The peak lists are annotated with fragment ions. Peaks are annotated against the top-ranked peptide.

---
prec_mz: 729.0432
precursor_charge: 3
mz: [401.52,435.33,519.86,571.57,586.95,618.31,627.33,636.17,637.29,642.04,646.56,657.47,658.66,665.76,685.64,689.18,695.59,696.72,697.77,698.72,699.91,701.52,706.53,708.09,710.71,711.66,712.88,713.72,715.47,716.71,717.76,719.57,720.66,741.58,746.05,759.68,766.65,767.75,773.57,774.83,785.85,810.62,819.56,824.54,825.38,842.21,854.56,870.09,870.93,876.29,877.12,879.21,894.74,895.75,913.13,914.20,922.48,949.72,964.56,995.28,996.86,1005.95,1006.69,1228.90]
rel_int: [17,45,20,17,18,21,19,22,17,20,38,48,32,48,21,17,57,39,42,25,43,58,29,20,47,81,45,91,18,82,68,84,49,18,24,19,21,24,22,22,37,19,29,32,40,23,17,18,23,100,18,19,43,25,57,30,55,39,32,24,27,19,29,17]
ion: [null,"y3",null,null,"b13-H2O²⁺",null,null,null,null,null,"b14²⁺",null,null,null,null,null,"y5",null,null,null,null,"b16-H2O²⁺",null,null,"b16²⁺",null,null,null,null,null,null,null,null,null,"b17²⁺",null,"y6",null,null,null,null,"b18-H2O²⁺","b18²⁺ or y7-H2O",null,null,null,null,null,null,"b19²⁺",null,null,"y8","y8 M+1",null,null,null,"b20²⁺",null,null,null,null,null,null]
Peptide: AATVSPGM[+15.9949]AAM[+15.9949]VATGAAFLFLR
Confidence: 60%
Runners-up: other (confidence 40%)

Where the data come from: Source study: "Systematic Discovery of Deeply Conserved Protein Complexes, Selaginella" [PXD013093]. Taxonomy: Selaginella moellendorffii. Co-fractionation mass spectrometry of a native protein extract from the spike moss Selaginella moellendorffii to discover conserved protein complexes. One extract from green tissue was separated by size exclusion chromatography and by a triple-column ion exchange series, and each fraction was analysed by LC-MS/MS. Sample conditions: run type: fraction series; material: green tissue; extract: native protein extract, size exclusion chromatography; fraction: SEC fraction 06. Proteins were digested with trypsin. The instrument was Orbitrap Fusion Lumos. Fragment masses are of low resolution, good to about 0.5 m/z.